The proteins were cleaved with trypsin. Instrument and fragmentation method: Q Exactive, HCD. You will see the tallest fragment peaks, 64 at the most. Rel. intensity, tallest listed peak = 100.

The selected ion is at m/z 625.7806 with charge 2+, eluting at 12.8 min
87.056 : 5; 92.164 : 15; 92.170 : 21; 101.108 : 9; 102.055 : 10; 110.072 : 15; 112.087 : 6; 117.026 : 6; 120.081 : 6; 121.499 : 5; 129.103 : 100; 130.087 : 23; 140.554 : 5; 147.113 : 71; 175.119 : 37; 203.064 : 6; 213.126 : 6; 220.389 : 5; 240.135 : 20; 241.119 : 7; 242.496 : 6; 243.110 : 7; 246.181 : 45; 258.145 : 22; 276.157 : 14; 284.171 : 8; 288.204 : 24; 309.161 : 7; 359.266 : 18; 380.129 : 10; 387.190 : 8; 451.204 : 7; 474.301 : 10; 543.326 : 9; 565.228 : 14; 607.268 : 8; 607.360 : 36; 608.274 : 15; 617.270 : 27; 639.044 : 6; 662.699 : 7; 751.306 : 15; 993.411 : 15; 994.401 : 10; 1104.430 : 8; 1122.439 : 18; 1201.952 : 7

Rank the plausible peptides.
KENQWC(+57.02)EEK - almost certain, 99%

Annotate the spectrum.
- imm(N), 87.06
- a1, 101.11
- imm(E), 102.06
- y1-18, 129.10
- y1-17, 130.09
- y1, 147.11
- b2-18, 240.14
- b2-17, 241.12
- b2, 258.15
- y2, 276.16
- y3-18, 387.19
- y4, 565.23
- precursor-17^2, 617.27
- y5, 751.31
- y7, 993.41
- b8, 1104.43
- y8, 1122.44

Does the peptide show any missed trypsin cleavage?
Count: 1. Location: after K1.